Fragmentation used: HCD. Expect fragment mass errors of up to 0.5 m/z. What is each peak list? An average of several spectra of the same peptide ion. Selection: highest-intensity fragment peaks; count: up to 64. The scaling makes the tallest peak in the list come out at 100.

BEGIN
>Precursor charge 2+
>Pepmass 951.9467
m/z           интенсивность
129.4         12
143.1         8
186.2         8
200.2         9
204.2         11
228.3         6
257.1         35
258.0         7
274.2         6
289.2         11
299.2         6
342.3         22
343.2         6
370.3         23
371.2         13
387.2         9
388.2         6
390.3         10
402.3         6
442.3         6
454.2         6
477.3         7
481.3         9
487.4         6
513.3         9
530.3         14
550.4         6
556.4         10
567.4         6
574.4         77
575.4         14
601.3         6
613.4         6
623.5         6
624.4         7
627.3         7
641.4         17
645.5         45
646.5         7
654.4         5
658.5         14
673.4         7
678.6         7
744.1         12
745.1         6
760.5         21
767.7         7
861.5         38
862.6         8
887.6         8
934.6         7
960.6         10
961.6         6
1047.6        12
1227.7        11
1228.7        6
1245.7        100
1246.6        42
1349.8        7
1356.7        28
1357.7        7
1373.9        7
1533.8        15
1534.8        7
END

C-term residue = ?
Lysine [K].

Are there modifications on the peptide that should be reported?
Yes, namely carbamidomethylation on C5.

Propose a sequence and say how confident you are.
AANLC[Carbamidomethyl]QPTSVTDAPSGEGK
Estimated probability: 0.99

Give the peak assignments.
204.2 = y_2 +GK | 390.3 = y_4 +GE | 477.3 = y_5 +S | 574.4 = y_6 +P | 645.5 = y_7 +A | 760.5 = y_8 +D | 861.5 = y_9 +T | 960.6 = y_10 +V | 1047.6 = y_11 +S | 1245.7 = y_13 +PT | 623.5 = y_13²⁺ | 1373.9 = y_14 +Q | 1533.8 = y_15 +C[Carbamidomethyl] | 767.7 = y_15²⁺ | 143.1 = b_2 +AA | 257.1 = b_3 +N | 370.3 = b_4 +L | 530.3 = b_5 +C[Carbamidomethyl] | 658.5 = b_6 +Q | 186.2 = y_2-H2O | 556.4 = y_6-H2O | 627.3 = y_7-H2O | 1227.7 = y_13-H2O | 1356.7 = y_14-NH3 | 678.6 = y_14-H2O²⁺ | 513.3 = b_5-NH3 | 641.4 = b_6-NH3 | 342.3 = a_4 | 575.4 = y_6 M+1 | 646.5 = y_7 M+1 | 862.6 = y_9 M+1 | 961.6 = y_10 M+1 | 1246.6 = y_13 M+1 | 1357.7 = y_14-NH3 M+1 | 1534.8 = y_15 M+1